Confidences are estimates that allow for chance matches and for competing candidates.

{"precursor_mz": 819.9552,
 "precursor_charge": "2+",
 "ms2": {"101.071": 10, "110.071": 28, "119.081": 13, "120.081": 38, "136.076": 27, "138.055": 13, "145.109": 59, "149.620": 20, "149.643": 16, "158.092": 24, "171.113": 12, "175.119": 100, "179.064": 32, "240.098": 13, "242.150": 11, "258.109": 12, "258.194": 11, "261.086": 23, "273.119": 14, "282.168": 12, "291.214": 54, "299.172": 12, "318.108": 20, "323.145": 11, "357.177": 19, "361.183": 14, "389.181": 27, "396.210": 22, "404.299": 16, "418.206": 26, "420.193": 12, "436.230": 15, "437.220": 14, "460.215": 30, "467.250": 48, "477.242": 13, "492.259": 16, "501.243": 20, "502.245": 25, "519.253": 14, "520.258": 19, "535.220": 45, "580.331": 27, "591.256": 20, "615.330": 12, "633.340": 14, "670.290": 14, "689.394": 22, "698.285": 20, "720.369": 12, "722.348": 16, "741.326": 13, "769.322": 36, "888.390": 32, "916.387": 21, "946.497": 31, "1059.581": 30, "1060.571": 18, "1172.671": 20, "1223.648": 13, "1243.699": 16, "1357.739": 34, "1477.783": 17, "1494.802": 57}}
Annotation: Imm-Q = 101.071; Imm-H = 110.071; tag ion = 145.109; y1-17 = 158.092; y1 = 175.119; b1 = 282.168; internal NAL = 299.172; internal QEV = 357.177; b2 = 396.210; y4-17 = 460.215; b3 = 467.250; y4 = 477.242; b4 = 580.331; y6 = 689.394; y8 = 946.497; y9 = 1059.581; y10 = 1172.671; y11 = 1243.699; y12 = 1357.739
Likeliest peptide: (itraq4)-HNALIQEVISQSR (firm, 99%)
PTMs: an iTRAQ 4-plex tag on the N-terminus
Monoisotopic mass: 1637.8971 Da
Matched intensity: 38%
Backbone bonds with an ion: 8 of 12
From protein: Cullin-2 (Cul2, Q9D4H8)
Location: 696-708
Taxon: Mus musculus
Observed mass: 1637.896 Da
Residues the ladder does not order: Q6-E7, V8-I9, S10-S12

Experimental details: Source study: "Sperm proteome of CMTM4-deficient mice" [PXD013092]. Origin (species): Mus musculus. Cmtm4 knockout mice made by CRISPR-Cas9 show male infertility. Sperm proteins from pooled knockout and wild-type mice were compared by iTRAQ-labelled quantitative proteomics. Recorded for this sample: material: sperm; itraq mix: Cmtm4 knockout and wild type. Protease: trypsin. The instrument in this experiment was Q Exactive.